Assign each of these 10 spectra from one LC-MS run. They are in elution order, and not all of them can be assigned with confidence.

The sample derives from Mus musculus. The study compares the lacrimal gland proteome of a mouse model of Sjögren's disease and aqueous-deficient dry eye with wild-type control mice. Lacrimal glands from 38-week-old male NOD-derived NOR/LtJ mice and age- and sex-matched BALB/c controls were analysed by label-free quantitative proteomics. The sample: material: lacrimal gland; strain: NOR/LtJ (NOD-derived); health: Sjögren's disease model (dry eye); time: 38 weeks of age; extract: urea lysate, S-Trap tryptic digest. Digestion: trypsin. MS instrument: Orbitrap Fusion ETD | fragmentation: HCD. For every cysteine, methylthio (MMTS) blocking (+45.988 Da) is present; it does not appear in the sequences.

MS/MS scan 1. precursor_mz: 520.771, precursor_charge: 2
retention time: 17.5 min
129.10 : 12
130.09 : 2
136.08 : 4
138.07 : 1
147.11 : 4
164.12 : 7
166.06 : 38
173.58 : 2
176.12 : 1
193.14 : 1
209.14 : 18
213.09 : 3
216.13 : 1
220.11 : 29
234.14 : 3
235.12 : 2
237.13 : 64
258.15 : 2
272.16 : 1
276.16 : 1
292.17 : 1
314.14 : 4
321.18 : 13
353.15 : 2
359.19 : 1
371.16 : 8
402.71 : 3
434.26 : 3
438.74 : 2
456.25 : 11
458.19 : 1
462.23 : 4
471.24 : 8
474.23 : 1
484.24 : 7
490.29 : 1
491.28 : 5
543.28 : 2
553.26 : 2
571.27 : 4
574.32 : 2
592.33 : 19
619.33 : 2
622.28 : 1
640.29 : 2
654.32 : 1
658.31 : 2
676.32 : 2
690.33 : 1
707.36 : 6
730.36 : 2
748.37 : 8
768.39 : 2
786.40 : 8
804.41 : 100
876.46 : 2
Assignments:
m/z 147.11: y1 +K
m/z 276.16: y2 +E
m/z 490.29: y4 +TI
m/z 619.33: y5 +E
m/z 748.37: y6 +E
m/z 876.46: y7 +K
m/z 438.74: y7^2
m/z 292.17: b2 +YK
m/z 129.10: y1-H2O
m/z 130.09: y1-NH3
m/z 258.15: y2-H2O
m/z 237.13: y4-NH3^2
m/z 730.36: y6-H2O
m/z 136.08: imm(Y)
Matches:
* YKEETIEK as its M+1 isotope (confidence 0.80)
* HVTEPKDSK (confidence 0.15)
The evidence is split between these peptides.

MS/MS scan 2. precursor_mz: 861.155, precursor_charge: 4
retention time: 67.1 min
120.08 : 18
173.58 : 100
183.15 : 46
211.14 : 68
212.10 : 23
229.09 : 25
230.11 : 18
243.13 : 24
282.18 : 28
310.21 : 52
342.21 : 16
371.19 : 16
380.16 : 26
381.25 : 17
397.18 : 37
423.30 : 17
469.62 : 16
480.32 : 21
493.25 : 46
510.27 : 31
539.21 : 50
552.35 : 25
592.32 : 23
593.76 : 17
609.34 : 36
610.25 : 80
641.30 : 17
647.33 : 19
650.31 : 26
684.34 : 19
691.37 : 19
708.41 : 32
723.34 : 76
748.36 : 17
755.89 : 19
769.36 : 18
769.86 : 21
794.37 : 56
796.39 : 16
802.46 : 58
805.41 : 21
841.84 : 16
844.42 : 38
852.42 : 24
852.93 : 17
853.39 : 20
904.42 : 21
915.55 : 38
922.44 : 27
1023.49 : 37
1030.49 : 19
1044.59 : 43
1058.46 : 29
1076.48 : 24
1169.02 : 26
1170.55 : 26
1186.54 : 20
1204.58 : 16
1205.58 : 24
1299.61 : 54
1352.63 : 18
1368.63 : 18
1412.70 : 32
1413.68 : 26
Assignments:
m/z 539.21: y4
m/z 610.25: y5 +A
m/z 723.34: y6 +L
m/z 794.37: y7 +A
m/z 922.44: y8 +Q
m/z 1023.49: y9 +T
m/z 229.09: b2 +NN
m/z 397.18: b4 +PA
m/z 510.27: b5 +I
m/z 609.34: b6 +V
m/z 708.41: b7 +V
m/z 904.42: y8-H2O
m/z 380.16: b4-NH3
m/z 493.25: b5-NH3
m/z 592.32: b6-NH3
m/z 691.37: b7-NH3
m/z 212.10: int. GAT-H2O
m/z 230.11: int. GAT
m/z 282.18: int. PAI
m/z 480.32: int. PAIVV
Matches:
* NNPAIVVIGNNGQINYDHQNDGATQALASCQR (confidence 0.90)
Elemental formula: C141H225N47O50S2
Theoretical neutral mass: 3440.5950 Da
Explained intensity: 37%
Taxon: Mus musculus

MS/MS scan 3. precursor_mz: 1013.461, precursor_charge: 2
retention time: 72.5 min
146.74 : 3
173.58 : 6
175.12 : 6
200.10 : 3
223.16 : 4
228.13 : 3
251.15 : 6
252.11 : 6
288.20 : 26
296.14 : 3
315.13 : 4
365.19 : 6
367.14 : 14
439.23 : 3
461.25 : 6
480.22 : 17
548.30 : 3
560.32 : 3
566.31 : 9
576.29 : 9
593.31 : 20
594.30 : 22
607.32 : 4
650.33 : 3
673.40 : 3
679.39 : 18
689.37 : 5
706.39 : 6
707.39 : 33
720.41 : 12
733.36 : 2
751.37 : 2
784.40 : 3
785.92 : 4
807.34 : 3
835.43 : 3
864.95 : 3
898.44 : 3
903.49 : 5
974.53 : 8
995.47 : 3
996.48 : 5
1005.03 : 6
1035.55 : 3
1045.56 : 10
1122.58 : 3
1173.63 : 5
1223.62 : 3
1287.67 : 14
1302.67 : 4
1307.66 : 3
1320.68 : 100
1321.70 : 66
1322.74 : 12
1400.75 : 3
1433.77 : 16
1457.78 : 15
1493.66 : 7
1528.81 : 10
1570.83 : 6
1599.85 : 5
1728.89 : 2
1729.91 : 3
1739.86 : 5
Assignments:
m/z 175.12: y1 +R
m/z 807.34: y7
m/z 1493.66: y13
Matches:
* YLQQPDCLLVGTNMDNR (confidence 0.60)
* another sequence or form (confidence 0.40)
Probably mixed in: AGAVGTHLPTSSLDIFGDLR, charge 2, m/z 1014.03; its peaks: b3 200.10, y2 288.20, b7 594.30, y5 607.32, b8 707.39, y6 720.41, y7 835.43, y9 1035.55, y10 1122.58, y11 1223.62, b14 1307.66, y12 1320.68, y13 1433.77, y14 1570.83, y16 1728.89, b18 1739.86

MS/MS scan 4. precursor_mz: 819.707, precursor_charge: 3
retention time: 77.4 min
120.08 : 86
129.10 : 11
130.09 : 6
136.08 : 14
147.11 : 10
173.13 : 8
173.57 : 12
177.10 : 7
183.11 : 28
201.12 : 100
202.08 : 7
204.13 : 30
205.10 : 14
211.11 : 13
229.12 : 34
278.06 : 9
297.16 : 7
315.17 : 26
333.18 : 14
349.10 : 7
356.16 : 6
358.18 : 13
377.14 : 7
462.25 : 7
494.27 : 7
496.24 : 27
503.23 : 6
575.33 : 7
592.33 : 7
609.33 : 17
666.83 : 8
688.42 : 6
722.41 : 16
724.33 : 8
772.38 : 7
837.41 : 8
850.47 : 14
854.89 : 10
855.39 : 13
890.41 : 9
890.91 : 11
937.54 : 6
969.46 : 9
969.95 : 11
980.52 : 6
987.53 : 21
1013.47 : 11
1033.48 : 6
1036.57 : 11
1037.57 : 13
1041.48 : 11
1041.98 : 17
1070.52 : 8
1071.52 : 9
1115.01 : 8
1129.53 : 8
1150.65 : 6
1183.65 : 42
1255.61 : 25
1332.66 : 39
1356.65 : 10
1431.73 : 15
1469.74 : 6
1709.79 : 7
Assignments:
m/z 147.11: y1 +K
m/z 204.13: y2 +G
m/z 333.18: y3 +E
m/z 496.24: y4 +Y
m/z 609.33: y5 +L
m/z 722.41: y6 +I
m/z 850.47: y7 +Q
m/z 987.53: y8 +H
m/z 494.27: y8^2
m/z 1183.65: y10 +PV
m/z 592.33: y10^2
m/z 1332.66: y11 +C
m/z 666.83: y11^2
m/z 1431.73: y12 +V
m/z 854.89: y14^2 +CQ
m/z 890.41: y15^2 +A
m/z 969.46: y17^2 +GT
m/z 1041.48: y19^2 +GS
m/z 1115.01: y20^2 +F
m/z 229.12: b2 +EV
m/z 129.10: y1-H2O
m/z 130.09: y1-NH3
m/z 315.17: y3-H2O
m/z 211.11: b2-H2O
m/z 358.18: b3-H2O
m/z 201.12: a2
m/z 177.10: int. FG-CO
m/z 202.08: int. GSG
m/z 205.10: int. FG
m/z 278.06: int. CQ
m/z 349.10: int. ACQ
m/z 462.25: int. PVHQ
m/z 575.33: int. PVHQI
m/z 688.42: int. PVHQIL
m/z 120.08: imm(F)
m/z 136.08: imm(Y)
m/z 855.39: y14^2 M+1
m/z 890.91: y15^2 M+1
m/z 1041.98: y19^2 M+1
Matches:
* EVFGSGTACQVCPVHQILYEGK (confidence 0.99)
Elemental formula: C106H165N27O32S4
Theoretical neutral mass: 2456.0997 Da
Explained intensity: 75%
Taxon: Mus musculus

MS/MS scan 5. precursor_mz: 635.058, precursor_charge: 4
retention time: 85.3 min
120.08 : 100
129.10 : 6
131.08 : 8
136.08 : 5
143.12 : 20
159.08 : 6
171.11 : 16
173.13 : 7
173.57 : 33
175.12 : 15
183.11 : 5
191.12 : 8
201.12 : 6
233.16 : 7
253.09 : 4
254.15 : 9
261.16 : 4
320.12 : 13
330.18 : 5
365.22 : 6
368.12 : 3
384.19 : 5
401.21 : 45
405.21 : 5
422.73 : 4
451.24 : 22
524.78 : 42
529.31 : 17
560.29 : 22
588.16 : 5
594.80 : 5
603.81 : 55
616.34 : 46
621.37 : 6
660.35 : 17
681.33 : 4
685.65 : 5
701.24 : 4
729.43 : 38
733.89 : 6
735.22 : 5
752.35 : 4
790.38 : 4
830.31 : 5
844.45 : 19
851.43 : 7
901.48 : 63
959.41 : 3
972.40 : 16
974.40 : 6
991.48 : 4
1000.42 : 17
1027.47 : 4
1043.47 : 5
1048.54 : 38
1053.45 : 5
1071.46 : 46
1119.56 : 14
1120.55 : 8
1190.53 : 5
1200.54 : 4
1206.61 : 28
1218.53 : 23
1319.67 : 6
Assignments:
m/z 175.12: y1 +R
m/z 401.21: y3 +PE
m/z 529.31: y4 +K
m/z 616.34: y5 +S
m/z 729.43: y6 +L
m/z 365.22: y6^2
m/z 844.45: y7 +D
m/z 422.73: y7^2
m/z 901.48: y8 +G
m/z 451.24: y8^2
m/z 1048.54: y9 +F
m/z 524.78: y9^2
m/z 560.29: y10^2 +A
m/z 1206.61: y11 +S
m/z 603.81: y11^2
m/z 660.35: y12^2 +L
m/z 733.89: y13^2 +F
m/z 1027.47: y18^2
m/z 171.11: b2 +VA
m/z 621.37: b6
m/z 851.43: b8 +DD
m/z 1000.42: b9 +C
m/z 1071.46: b10 +A
m/z 1218.53: b11 +F
m/z 384.19: y3-NH3
m/z 594.80: y11-H2O^2
m/z 1053.45: b10-H2O
m/z 143.12: a2
m/z 1043.47: a10
m/z 1190.53: a11
m/z 131.08: int. AS-CO
m/z 159.08: int. AS
m/z 173.13: int. SI-CO
m/z 183.11: int. SI-H2O
m/z 201.12: int. SI
m/z 233.16: int. FL-CO
m/z 253.09: int. HD
m/z 261.16: int. FL
m/z 320.12: int. FGD
m/z 368.12: int. HDD
m/z 120.08: imm(F)
Matches:
* VASILHDDCAFLSAFGDLSKPER (confidence 0.99)
Elemental formula: C111H173N29O35S2
Theoretical neutral mass: 2536.2090 Da
Explained intensity: 83%
Taxon: Mus musculus

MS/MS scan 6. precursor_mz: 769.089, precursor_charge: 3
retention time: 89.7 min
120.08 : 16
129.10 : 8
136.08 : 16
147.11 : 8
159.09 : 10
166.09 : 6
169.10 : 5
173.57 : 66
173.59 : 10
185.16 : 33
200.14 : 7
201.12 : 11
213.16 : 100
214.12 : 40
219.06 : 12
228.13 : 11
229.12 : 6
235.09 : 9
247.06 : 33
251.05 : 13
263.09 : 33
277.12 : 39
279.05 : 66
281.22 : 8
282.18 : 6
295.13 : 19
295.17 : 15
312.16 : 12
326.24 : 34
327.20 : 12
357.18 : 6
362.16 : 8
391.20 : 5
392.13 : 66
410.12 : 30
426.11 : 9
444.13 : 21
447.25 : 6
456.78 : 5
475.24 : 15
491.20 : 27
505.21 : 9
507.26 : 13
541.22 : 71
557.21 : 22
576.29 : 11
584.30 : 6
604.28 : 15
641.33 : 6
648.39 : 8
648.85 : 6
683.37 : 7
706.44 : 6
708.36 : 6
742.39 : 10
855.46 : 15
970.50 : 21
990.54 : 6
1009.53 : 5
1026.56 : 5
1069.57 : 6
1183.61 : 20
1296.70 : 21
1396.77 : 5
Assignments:
m/z 391.20: y3 +ESR
m/z 641.33: y5 +HI
m/z 742.39: y6 +T
m/z 855.46: y7 +L
m/z 970.50: y8 +D
m/z 1069.57: y9 +V
m/z 1183.61: y10 +N
m/z 1296.70: y11 +I
m/z 648.85: y11^2
m/z 214.12: b2 +VN
m/z 327.20: b3 +I
Matches:
* VNIVDLQQVINVDLTHIESR (confidence 0.90)
Elemental formula: C100H169N29O33
Theoretical neutral mass: 2304.2438 Da
Explained intensity: 14%
Taxon: Mus musculus

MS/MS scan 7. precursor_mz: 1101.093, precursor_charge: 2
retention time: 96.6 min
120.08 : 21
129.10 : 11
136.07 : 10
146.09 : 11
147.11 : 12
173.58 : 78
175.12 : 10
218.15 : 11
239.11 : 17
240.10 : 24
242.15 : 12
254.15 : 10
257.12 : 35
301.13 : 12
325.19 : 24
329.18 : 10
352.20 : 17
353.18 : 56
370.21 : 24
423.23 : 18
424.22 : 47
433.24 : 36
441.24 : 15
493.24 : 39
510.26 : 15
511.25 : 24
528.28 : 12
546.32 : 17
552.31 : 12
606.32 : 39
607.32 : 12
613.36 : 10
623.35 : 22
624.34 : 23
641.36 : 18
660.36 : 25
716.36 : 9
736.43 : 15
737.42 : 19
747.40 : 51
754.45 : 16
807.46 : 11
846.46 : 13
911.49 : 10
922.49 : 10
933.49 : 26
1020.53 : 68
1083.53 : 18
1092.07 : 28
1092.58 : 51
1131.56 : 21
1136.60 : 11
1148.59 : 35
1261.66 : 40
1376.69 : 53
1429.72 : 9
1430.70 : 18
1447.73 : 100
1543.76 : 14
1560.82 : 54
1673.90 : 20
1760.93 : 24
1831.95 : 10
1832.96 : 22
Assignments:
m/z 147.11: y1 +K
m/z 218.15: y2 +A
m/z 433.24: y4 +SQ
m/z 546.32: y5 +L
m/z 660.36: y6 +N
m/z 747.40: y7 +S
m/z 846.46: y8 +V
m/z 933.49: y9 +S
m/z 1020.53: y10 +S
m/z 1148.59: y11 +Q
m/z 1261.66: y12 +L
m/z 1376.69: y13 +D
m/z 1447.73: y14 +A
m/z 1560.82: y15 +I
m/z 1673.90: y16 +L
m/z 1760.93: y17 +S
m/z 1831.95: y18 +A
m/z 257.12: b2 +QQ
m/z 370.21: b3 +L
m/z 441.24: b4 +A
m/z 528.28: b5 +S
m/z 641.36: b6 +L
m/z 754.45: b7 +I
m/z 129.10: y1-H2O
m/z 329.18: y3-NH3
m/z 1131.56: y11-NH3
m/z 1429.72: y14-H2O
m/z 1430.70: y14-NH3
m/z 239.11: b2-H2O
m/z 240.10: b2-NH3
m/z 352.20: b3-H2O
m/z 353.18: b3-NH3
m/z 423.23: b4-H2O
m/z 424.22: b4-NH3
m/z 510.26: b5-H2O
m/z 511.25: b5-NH3
m/z 623.35: b6-H2O
m/z 624.34: b6-NH3
m/z 736.43: b7-H2O
m/z 737.42: b7-NH3
m/z 807.46: b8-H2O
m/z 922.49: b9-H2O
m/z 613.36: a6
m/z 1092.07: precursor-H2O^2
m/z 1092.58: precursor-NH3^2
m/z 242.15: int. QL
m/z 1832.96: y18 M+1
Matches:
* QQLASLIADLQSSVSNLSQAK (confidence 0.99)
Elemental formula: C93H161N27O34
Theoretical neutral mass: 2200.1699 Da
Explained intensity: 78%
Taxon: Mus musculus

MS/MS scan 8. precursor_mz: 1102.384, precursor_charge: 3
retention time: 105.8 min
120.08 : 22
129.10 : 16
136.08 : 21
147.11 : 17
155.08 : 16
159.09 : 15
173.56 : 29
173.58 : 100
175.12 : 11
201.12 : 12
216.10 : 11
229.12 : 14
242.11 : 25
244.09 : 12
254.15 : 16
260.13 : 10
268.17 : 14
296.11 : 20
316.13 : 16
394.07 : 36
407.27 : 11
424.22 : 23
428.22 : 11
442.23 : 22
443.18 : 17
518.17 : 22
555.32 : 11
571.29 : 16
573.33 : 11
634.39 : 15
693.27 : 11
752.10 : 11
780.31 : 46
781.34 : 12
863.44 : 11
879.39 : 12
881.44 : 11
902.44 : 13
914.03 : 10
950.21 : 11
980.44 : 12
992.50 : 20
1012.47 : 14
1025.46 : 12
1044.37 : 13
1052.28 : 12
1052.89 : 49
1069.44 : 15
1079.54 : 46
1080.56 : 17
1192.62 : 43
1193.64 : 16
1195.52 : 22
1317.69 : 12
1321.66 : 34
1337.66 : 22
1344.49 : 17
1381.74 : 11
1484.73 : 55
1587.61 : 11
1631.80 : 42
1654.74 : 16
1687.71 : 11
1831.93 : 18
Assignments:
m/z 147.11: y1 +K
m/z 296.11: y2 +C
m/z 443.18: y3 +F
m/z 693.27: y5 +SY
m/z 780.31: y6 +S
m/z 1195.52: y10
m/z 1052.89: y19^2
m/z 394.07: b3 +CED
m/z 129.10: y1-H2O
m/z 1044.37: y19-NH3^2
m/z 244.09: int. GGE
m/z 254.15: int. PGV
m/z 268.17: int. IPG
m/z 518.17: int. PGVCD
m/z 120.08: imm(F)
m/z 136.08: imm(Y)
Matches:
* CEDIDECSTIPGVCDGGECTNTVSSYFCK (confidence 0.90)
Elemental formula: C129H201N31O50S10
Theoretical neutral mass: 3304.1346 Da
Explained intensity: 28%
Taxon: Mus musculus
Probably mixed in: STAISLFYELSENDLNFIK, charge 2, m/z 1102.56; its peaks: b3 260.13, y5 634.39, y8 992.50, y9 1079.54, y10 1192.62, y11 1321.66, y12 1484.73, y13 1631.80

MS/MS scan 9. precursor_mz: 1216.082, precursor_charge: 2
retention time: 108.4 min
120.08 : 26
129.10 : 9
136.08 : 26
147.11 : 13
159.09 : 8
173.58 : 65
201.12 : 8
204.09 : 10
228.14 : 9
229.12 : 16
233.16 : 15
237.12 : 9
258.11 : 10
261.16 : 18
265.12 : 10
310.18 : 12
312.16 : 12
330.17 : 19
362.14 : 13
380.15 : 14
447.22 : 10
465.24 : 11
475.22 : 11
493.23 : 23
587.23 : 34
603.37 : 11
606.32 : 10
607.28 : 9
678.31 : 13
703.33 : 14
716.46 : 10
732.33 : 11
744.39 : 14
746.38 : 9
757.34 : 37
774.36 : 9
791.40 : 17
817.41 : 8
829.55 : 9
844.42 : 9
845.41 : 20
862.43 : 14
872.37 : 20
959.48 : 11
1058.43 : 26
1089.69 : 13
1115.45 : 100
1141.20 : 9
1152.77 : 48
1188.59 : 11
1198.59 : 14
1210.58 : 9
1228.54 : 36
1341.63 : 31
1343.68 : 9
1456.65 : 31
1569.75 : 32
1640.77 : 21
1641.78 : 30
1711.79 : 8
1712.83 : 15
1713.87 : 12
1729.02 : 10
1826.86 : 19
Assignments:
m/z 147.11: y1 +K
m/z 310.18: y2 +Y
m/z 587.23: y4 +CQ
m/z 757.34: y6 +GL
m/z 872.37: y7 +D
m/z 1058.43: y9 +GE
m/z 1115.45: y10 +G
m/z 1228.54: y11 +L
m/z 1341.63: y12 +L
m/z 1456.65: y13 +D
m/z 1569.75: y14 +L
m/z 1640.77: y15 +A
m/z 1711.79: y16 +A
m/z 229.12: b2 +ID
m/z 330.17: b3 +T
m/z 493.23: b4 +Y
m/z 606.32: b5 +L
m/z 791.40: b7 +NA
m/z 862.43: b8 +A
m/z 129.10: y1-H2O
m/z 312.16: b3-H2O
m/z 475.22: b4-H2O
m/z 703.33: b6-NH3
m/z 774.36: b7-NH3
m/z 844.42: b8-H2O
m/z 845.41: b8-NH3
m/z 201.12: a2
m/z 465.24: a4
m/z 228.14: int. LN
m/z 237.12: int. TY-CO
m/z 265.12: int. TY
m/z 362.14: int. DTY-H2O
m/z 380.15: int. DTY
m/z 136.08: imm(Y)
m/z 1641.78: y15 M+1
Matches:
* IDTYLNAALDLLGGEDGLCQYK (confidence 0.99)
Elemental formula: C106H167N25O36S2
Theoretical neutral mass: 2430.1447 Da
Explained intensity: 62%
Taxon: Mus musculus

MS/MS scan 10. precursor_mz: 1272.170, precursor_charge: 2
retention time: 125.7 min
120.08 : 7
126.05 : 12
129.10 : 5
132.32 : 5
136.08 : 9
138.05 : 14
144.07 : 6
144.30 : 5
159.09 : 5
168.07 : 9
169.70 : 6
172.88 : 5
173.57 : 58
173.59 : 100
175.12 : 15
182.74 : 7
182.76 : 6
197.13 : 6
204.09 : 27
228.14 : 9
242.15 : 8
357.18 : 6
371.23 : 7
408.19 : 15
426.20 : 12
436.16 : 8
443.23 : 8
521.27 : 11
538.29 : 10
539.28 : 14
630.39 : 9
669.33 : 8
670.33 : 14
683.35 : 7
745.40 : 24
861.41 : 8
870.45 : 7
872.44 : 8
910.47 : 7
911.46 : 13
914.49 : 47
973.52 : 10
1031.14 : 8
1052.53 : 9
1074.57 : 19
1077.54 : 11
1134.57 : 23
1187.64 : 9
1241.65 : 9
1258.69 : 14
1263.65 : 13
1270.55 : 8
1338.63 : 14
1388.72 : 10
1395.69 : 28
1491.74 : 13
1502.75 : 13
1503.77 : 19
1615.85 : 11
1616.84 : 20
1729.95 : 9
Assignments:
m/z 630.39: y5
m/z 745.40: y6 +D
m/z 973.52: y8 +EV
m/z 1074.57: y9 +T
m/z 1187.64: y10 +L
m/z 1258.69: y11 +A
m/z 1502.75: y13 +DE
m/z 1615.85: y14 +L
m/z 228.14: b2 +QV
m/z 443.23: b4 +NT
m/z 129.10: y1-H2O
m/z 371.23: y3-H2O
m/z 1241.65: y11-NH3
m/z 426.20: b4-NH3
m/z 538.29: b5-H2O
m/z 539.28: b5-NH3
m/z 669.33: b6-H2O
m/z 670.33: b6-NH3
m/z 910.47: b8-H2O
m/z 911.46: b8-NH3
m/z 1263.65: precursor-NH3^2
m/z 357.18: int. DQI
m/z 1503.77: y13 M+1
Matches:
* QVNTLMQLLDEALTEVDQIELK (confidence 0.90)
Elemental formula: C110H187N27O39S
Theoretical neutral mass: 2542.3200 Da
Explained intensity: 31%
Taxon: Mus musculus